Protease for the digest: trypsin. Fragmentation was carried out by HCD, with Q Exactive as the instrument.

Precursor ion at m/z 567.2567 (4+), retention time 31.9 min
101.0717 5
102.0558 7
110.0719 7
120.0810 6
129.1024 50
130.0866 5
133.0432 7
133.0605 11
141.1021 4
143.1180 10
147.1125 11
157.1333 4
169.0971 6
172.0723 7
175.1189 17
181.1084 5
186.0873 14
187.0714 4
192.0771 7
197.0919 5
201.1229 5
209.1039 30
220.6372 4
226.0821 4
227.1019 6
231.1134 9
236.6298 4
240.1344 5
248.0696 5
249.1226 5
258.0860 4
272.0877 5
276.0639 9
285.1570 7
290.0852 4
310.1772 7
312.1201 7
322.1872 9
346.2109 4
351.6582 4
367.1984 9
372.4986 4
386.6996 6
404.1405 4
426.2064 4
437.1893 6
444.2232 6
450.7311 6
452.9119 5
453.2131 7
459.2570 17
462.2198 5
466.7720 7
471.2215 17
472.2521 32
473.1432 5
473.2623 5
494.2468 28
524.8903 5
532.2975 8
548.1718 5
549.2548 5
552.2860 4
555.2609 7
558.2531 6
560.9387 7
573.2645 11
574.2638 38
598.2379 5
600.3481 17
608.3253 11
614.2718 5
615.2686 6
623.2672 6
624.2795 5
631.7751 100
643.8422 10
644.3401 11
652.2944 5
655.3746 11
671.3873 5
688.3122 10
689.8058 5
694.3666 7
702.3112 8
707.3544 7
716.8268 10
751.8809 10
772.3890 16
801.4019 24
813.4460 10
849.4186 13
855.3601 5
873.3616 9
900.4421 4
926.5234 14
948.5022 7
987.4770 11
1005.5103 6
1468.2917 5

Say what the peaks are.
mz,ion
175.1189,y1
472.2521,y4
236.6298,y4²⁺
600.3481,y5
772.3890,y7
386.6996,y7²⁺
900.4421,y8
450.7311,y8²⁺
987.4770,y9
494.2468,y9²⁺
574.2638,y10²⁺
631.7751,y11²⁺
688.3122,y12²⁺
716.8268,y13²⁺
623.2672,y11-NH3²⁺
444.2232,b4-H2O
573.2645,b5-H2O
702.3112,b6-H2O
351.6582,b6-H2O²⁺
873.3616,b8-H2O
437.1893,b8-H2O²⁺
102.0558,a1
249.1226,a2
285.1570,internal NGI
101.0717,imm. Q
120.0810,imm. F
133.0432,imm. C(cam)

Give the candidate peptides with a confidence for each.
#1 EFKGEENGIDC[Carbamidomethyl]SQGDKPAER (prob. 0.99)

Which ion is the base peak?
For m/z 631.7751, the assignment is y11²⁺: the last 11 residues (DCSQGDKPAER), charge 2+.